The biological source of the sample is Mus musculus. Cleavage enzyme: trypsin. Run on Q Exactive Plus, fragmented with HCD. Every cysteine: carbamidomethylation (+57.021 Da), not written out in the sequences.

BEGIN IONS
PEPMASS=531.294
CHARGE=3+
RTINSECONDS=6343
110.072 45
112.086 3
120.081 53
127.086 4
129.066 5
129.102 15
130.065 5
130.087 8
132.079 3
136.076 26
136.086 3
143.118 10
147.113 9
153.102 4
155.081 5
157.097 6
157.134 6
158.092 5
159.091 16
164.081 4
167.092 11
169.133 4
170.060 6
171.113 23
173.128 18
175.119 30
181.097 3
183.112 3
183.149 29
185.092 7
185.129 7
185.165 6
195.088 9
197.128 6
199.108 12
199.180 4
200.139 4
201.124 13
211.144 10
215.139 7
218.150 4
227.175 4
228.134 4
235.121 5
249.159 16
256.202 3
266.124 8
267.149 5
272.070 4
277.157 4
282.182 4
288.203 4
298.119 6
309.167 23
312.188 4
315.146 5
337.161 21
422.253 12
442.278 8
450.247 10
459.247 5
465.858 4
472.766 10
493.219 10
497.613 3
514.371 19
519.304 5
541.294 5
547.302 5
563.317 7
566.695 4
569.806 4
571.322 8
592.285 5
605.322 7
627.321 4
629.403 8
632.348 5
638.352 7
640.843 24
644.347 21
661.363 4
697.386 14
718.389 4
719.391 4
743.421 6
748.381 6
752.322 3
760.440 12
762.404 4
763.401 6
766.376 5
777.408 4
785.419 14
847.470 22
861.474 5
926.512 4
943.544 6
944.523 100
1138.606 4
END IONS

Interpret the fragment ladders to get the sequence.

The uncharged mass of the precursor at m/z 531.294 (3+) is 1590.860 Da.

y series | from C-terminus | start H2O + H+ (19.018):
y1 175.119: +156.101 = R
y2 288.203: +113.084 = L/I
y4 514.371: +226.168 = a gap consistent with L/I + L/I
y5 629.403: +115.032 = a gap consistent with D
y6 760.440: +131.037 = M
y7 847.470: +87.030 = S
y8 944.523: +97.053 = P
y10 1138.606: +194.083 = maybe G + H; order not shown
Final y -> MH+: 453.26 = a gap of unknown composition

We read the b series from the N-terminus, starting from a proton (1.007):
b2 199.108: +198.101 = maybe P + T; order not shown
b3 312.188: +113.080 = L/I

Between the cleavages of b 312.188 and y 1138.606, by the precursor mass: 142.08 = a gap consistent with A + A

So far the sequence reads [198.101]L[142.08][194.083]PSM[115.032][226.168]LR, with masses in place of the unread parts. Leu and Ile weigh the same, so both are written L.

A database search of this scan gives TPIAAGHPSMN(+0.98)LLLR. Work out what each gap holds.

TP weighs 198.100, for the gap of 198.101.
AA weighs 142.074, for the gap of 142.08.
GH weighs 194.080, for the gap of 194.083.
N(+0.98) weighs 115.027, for the gap of 115.032.
LL weighs 226.168, for the gap of 226.168.
Total: 1590.855 Da calculated, 1590.860 Da from the precursor.

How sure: very high
Assignments: 175.119 y1, 288.203 y2, 514.371 y4, 629.403 y5, 760.440 y6, 847.470 y7, 944.523 y8, 472.766 y8 2+, 541.294 y9 2+, 1138.606 y10, 569.806 y10 2+, 605.322 y11 2+, 640.843 y12 2+, 697.386 y13 2+, 497.613 y14 3+, 199.108 b2, 312.188 b3, 158.092 y1-NH3, 926.512 y8-H2O, 181.097 b2-H2O, 171.113 a2, 266.124 int. AGH, 282.182 int. PIA, 337.161 int. AAGH, 547.302 int. PIAAGH, 110.072 Imm-H, 112.086 Imm-R-NH3